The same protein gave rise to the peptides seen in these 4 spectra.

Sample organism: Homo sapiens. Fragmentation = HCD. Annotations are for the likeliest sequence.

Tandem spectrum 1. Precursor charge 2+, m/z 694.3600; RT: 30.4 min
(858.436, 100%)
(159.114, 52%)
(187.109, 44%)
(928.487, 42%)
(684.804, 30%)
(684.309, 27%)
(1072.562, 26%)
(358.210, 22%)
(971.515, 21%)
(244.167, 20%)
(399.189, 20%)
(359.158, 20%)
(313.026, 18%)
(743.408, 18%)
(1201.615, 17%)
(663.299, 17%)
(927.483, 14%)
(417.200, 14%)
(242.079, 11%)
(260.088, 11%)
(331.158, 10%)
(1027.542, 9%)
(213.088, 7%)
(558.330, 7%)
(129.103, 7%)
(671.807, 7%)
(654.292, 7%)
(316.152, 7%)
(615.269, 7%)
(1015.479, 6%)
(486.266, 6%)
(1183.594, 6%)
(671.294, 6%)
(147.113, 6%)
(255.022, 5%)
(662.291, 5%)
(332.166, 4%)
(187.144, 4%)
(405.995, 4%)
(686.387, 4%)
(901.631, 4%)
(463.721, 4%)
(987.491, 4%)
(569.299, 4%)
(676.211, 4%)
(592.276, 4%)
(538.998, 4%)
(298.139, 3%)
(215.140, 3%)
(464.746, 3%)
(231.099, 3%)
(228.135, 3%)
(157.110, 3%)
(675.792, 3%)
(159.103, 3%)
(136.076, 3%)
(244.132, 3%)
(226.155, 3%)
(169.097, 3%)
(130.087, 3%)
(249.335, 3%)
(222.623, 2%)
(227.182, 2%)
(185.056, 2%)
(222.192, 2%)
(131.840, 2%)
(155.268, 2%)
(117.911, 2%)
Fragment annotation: {"y1": 147.113, "y2": 244.167, "y3": 358.210, "y5": 558.330, "y6": 686.387, "y7": 743.408, "y8": 858.436, "y9": 971.515, "y9^2": 486.266, "y10": 1072.562, "y11": 1201.615, "b2": 187.109, "b3": 316.152, "b4": 417.200, "y1-H2O": 129.103, "y1-NH3": 130.087, "y2-H2O": 226.155, "y11-H2O": 1183.594, "b2-H2O": 169.097, "b3-H2O": 298.139, "b4-H2O": 399.189, "a2": 159.114, "TL-CO internal": 187.144, "ET-H2O internal": 213.088, "TL internal": 215.140, "IN internal": 228.135, "ET internal": 231.099}
First choice: SVETLDGQSINPK - confident, 99%

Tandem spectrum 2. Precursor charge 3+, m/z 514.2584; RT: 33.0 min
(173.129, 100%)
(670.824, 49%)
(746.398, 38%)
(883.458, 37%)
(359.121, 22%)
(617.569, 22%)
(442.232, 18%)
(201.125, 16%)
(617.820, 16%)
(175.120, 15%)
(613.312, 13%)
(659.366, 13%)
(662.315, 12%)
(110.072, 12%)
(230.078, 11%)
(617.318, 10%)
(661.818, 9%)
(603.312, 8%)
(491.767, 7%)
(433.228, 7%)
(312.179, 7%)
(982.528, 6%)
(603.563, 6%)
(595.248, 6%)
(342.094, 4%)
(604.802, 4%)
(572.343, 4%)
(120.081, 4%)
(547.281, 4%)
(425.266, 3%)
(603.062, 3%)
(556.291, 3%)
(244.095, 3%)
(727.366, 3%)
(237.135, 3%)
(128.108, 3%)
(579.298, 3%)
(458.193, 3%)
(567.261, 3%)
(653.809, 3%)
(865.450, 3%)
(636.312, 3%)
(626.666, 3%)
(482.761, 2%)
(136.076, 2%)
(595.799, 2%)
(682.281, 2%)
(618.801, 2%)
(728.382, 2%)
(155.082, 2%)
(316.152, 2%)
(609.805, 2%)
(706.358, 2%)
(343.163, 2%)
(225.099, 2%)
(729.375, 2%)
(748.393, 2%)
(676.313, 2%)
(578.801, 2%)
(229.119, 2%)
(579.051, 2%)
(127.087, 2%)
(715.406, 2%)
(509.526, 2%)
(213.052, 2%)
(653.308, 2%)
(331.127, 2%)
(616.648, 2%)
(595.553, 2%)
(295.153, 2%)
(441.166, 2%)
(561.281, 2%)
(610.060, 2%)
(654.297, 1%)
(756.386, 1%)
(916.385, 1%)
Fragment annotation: {"y1": 175.120, "y2": 312.179, "y3": 425.266, "y5": 659.366, "y6": 746.398, "y7": 883.458, "y7^2": 442.232, "y8": 982.528, "y8^2": 491.767, "y9^2": 556.291, "y10^2": 613.312, "y11^2": 670.824, "y12^2": 727.366, "b2": 201.125, "b3": 316.152, "y2-NH3": 295.153, "y6-H2O": 728.382, "y6-NH3": 729.375, "y7-H2O": 865.450, "y7-H2O^2": 433.228, "y8-H2O^2": 482.761, "y9-H2O^2": 547.281, "y10-NH3^2": 604.802, "y11-H2O^2": 661.818, "y11-NH3^2": 662.315, "a2": 173.129, "HS internal": 225.099, "LD internal": 229.119, "DN internal": 230.078, "VH internal": 237.135, "NE internal": 244.095, "LDN internal": 343.163, "DNE internal": 359.121, "DNEV internal": 458.193, "imm(H)": 110.072, "imm(F)": 120.081}
First choice: SLDNEVHSSFIHR - confident, 99%

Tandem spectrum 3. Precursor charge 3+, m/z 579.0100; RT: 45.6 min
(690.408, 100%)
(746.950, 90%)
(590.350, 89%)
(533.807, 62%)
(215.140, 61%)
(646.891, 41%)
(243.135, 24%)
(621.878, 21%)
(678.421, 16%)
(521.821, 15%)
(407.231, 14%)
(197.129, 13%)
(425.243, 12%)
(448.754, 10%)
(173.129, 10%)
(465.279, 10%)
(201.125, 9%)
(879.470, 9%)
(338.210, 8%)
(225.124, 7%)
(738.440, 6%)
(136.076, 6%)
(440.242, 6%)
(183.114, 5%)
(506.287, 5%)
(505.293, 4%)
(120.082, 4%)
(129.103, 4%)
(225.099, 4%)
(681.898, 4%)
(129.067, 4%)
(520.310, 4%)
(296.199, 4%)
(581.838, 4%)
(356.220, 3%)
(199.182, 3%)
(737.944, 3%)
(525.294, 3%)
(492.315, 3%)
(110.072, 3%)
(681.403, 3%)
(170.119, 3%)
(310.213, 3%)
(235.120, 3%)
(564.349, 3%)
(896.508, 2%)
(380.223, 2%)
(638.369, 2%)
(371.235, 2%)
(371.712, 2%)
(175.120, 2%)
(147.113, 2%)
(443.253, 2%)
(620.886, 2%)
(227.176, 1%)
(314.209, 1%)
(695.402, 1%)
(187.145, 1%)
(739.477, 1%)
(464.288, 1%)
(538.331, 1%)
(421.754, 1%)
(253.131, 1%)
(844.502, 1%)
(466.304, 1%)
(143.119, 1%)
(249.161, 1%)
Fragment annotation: {"y2": 253.131, "y4": 506.287, "y7": 896.508, "y7^2": 448.754, "y8^2": 505.293, "y9^2": 533.807, "y10^2": 590.350, "y11^2": 646.891, "y12^2": 690.408, "y13^2": 746.950, "b2": 243.135, "b3": 356.220, "b4": 443.253, "y2-H2O": 235.120, "y7-NH3": 879.470, "y7-NH3^2": 440.242, "y9-NH3^2": 525.294, "y10-NH3^2": 581.838, "y12-H2O^2": 681.403, "y12-NH3^2": 681.898, "y13-H2O^2": 737.944, "y13-NH3^2": 738.440, "b2-H2O": 225.124, "b3-H2O": 338.210, "b4-H2O": 425.243, "b5-H2O": 538.331, "a2": 215.140, "LS-CO internal": 173.129, "LS-H2O internal": 183.114, "IL-CO internal": 199.182, "LS internal": 201.125, "IL internal": 227.176, "ILS-H2O internal": 296.199, "ILS internal": 314.209, "imm(H)": 110.072}
First choice: EILSILGLPHRPRPH - confident, 99%

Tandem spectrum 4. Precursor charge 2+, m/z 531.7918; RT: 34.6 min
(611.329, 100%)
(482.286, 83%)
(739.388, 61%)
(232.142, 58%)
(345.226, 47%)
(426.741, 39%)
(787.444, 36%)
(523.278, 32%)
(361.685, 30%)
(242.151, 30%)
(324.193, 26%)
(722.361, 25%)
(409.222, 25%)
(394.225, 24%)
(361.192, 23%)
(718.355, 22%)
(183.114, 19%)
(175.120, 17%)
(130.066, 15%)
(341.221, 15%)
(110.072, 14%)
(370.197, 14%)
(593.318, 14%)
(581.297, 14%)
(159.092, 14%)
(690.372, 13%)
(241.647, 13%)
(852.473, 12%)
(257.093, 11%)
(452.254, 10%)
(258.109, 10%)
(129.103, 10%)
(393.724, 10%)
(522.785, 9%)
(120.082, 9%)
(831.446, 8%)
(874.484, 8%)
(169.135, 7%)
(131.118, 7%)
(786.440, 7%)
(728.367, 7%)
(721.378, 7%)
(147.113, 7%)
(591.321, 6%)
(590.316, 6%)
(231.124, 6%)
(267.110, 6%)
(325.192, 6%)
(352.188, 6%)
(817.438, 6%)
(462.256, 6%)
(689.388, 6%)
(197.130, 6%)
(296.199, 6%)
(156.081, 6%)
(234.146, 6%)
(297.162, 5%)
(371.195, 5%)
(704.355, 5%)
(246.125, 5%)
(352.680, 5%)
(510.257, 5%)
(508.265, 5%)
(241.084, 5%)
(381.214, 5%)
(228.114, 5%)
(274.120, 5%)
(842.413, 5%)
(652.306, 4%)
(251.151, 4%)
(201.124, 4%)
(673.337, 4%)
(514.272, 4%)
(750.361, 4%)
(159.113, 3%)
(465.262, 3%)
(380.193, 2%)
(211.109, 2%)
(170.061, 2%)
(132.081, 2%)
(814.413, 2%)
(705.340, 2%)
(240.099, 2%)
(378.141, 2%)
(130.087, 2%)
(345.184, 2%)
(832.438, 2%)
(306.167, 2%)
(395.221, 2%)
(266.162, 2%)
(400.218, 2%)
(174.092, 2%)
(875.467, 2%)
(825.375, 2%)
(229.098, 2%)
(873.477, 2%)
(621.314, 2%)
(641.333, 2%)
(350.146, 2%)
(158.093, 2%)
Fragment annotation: {"y1": 175.120, "y2": 232.142, "y3": 345.226, "y4": 482.286, "y4^2": 241.647, "y5": 611.329, "y5^2": 306.167, "y6": 739.388, "y6^2": 370.197, "y7": 852.473, "y7^2": 426.741, "b2": 211.109, "b3": 324.193, "b4": 452.254, "b5": 581.297, "b6": 718.355, "b7": 831.446, "y1-NH3": 158.093, "y4-NH3": 465.262, "y5-H2O": 593.318, "y5-H2O^2": 297.162, "y6-H2O": 721.378, "y6-NH3": 722.361, "y6-H2O^2": 361.192, "y6-NH3^2": 361.685, "b7-NH3": 814.413, "a2": 183.114, "a3": 296.199, "parent-H2O^2": 522.785, "parent-NH3^2": 523.278, "QE-H2O internal": 240.099, "LQ internal": 242.151, "HL internal": 251.151, "QE internal": 258.109, "EH internal": 267.110, "VLQ internal": 341.221, "LQE internal": 371.195, "EHL internal": 380.193, "imm(H)": 110.072}
First choice: (pyro)-QVLQEHLGR - confident, 99%

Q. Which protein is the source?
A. Bone morphogenetic protein 7 (BMP7, P18075).

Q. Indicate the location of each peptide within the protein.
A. SLDNEVHSSFIHR (32-44), EILSILGLPHRPRPH (57-71), QVLQEHLGR (196-204), SVETLDGQSINPK (248-260).

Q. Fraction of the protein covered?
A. Coverage by residue: 50 of 431 (12%).